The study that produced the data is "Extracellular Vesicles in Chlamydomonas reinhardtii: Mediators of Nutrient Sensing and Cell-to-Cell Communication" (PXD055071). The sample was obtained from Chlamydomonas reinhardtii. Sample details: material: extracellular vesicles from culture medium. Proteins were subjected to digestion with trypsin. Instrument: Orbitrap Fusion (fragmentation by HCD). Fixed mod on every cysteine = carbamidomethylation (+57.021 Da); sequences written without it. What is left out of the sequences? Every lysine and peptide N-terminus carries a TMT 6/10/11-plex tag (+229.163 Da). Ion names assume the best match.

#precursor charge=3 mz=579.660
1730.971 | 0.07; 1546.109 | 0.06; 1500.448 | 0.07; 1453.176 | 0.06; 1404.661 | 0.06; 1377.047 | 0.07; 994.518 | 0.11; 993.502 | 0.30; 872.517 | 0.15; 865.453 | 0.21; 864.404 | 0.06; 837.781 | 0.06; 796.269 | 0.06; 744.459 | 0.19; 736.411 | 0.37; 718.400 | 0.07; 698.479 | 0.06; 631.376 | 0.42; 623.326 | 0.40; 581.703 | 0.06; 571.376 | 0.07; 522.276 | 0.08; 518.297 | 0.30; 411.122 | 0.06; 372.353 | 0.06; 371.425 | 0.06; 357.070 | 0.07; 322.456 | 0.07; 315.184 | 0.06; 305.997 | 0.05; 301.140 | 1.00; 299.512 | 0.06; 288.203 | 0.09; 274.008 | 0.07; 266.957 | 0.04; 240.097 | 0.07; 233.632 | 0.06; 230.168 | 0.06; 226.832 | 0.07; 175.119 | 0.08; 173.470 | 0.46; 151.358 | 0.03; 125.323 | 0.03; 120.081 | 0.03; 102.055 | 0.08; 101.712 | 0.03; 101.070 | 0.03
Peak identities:
- y5, 631.376
- b3, 623.326
- b4, 736.411
- b6, 993.502
- y4, 518.297
- b5, 865.453
- y6, 744.459
- y7, 872.517
- y2, 288.203
- y1, 175.119
- imm. E, 102.055
- b2, 522.276
- b4-H2O, 718.400
- tag ion, 230.168
- imm. Q, 101.070
Interpretation: EYTLEQLLTEIR - confident
Modifications: only the fixed ones; Molecular formula: C75[13C]4H130N17[15N]O25; Calculated monoisotopic mass: 1735.9559 Da; Explained intensity: 46%; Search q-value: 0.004; Protein match: Ubiquitin-conjugating enzyme E2 isoform (UBCX, Q8VZX3); Order not fixed by the main ion series: E1-Y2, T9-E10